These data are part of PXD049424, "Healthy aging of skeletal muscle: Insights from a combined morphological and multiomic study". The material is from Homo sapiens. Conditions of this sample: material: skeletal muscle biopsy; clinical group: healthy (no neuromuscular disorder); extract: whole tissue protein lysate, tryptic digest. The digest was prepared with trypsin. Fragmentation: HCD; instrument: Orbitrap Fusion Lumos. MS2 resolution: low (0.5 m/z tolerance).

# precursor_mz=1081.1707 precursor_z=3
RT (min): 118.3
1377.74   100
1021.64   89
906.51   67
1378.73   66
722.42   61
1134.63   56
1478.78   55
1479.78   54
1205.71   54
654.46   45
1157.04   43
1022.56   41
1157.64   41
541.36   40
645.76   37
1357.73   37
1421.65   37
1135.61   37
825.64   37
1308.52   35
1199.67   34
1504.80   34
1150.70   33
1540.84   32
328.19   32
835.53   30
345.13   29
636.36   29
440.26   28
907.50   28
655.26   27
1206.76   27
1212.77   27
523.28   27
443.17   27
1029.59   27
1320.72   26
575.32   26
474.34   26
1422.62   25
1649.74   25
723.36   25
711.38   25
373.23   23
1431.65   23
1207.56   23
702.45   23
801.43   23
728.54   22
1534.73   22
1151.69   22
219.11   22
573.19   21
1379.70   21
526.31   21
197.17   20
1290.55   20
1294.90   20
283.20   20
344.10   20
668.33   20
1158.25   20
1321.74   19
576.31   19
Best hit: AM(ox)VSDDRGEDDTILDLTGDALDAIFTELGR at M+1
Probability: 65%
Peaks accounted for: [(345.13, "y3 +LGR"), (474.34, "y4 +E"), (575.32, "y5 +T"), (722.42, "y6 +F"), (835.53, "y7 +I"), (906.51, "y8 +A"), (1021.64, "y9 +D"), (1134.63, "y10 +L"), (1205.71, "y11 +A"), (1320.72, "y12 +D"), (1377.74, "y13 +G"), (1478.78, "y14 +T"), (219.11, "b2 +AM(ox)"), (1308.52, "b12"), (1421.65, "b13 +I"), (711.38, "b13(2+)"), (1534.73, "b14 +L"), (1649.74, "b15 +D"), (825.64, "b15(2+)"), (328.19, "y3-NH3"), (1294.90, "y24-H2O(2+)"), (1290.55, "b12-H2O"), (723.36, "y6 M+1"), (907.50, "y8 M+1"), (1022.56, "y9 M+1"), (1135.61, "y10 M+1"), (1206.76, "y11 M+1"), (1321.74, "y12 M+1"), (1378.73, "y13 M+1"), (1422.62, "b13 M+1"), (1479.78, "y14 M+1")]